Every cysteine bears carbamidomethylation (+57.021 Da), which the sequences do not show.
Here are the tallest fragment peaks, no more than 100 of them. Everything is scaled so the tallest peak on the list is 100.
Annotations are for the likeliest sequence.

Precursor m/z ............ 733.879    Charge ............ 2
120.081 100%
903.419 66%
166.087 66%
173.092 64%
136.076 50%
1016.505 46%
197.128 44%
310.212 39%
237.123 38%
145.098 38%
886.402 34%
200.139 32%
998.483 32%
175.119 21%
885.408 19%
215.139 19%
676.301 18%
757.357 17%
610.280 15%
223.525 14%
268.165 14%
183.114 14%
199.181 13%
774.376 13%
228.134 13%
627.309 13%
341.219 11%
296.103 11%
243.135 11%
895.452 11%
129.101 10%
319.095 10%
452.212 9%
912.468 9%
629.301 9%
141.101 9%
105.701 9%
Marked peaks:
ion	m/z
y1 +F	166.087
y2 +A	237.123
b2 +QV	228.134
b3 +L	341.219
b6 +GDN	627.309
b7 +F	774.376
b8 +E	903.419
b9 +L	1016.505
b6-NH3	610.280
b7-NH3	757.357
b8-H2O	885.408
a2	200.139
int(TA-CO)	145.098
int(TA)	173.092
int(IT-H2O)	197.128
int(IT)	215.139
int(EL)	243.135
immonium F	120.081
Ranked matches:
- QVLGDNFELITAF, probability 0.99
Modified residues: none
Formula: C68H103N15O21
Calculated mass: 1465.7453 Da
From protein: NADPH--cytochrome P450 reductase (cprA, A0A8S9A135)
Taxon: Sordaria macrospora
Measured neutral mass: 1465.743 Da

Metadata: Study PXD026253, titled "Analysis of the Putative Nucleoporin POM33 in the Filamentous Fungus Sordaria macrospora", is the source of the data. Derived from Sordaria macrospora. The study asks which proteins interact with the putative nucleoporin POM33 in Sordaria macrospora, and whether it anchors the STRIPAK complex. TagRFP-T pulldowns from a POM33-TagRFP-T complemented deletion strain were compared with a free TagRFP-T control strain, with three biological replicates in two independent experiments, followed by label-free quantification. Recorded for this sample: material: mycelium; medium: biomalt maize medium (BMM), liquid; time: 3 days growth; extract: anti-TagRFP-T pulldown, in-gel tryptic digest. Peptides were generated by digestion with trypsin. The instrument used was Q Exactive HF. Multiply charged fragments may be listed at their singly charged m/z, since the data were charge-deconvoluted.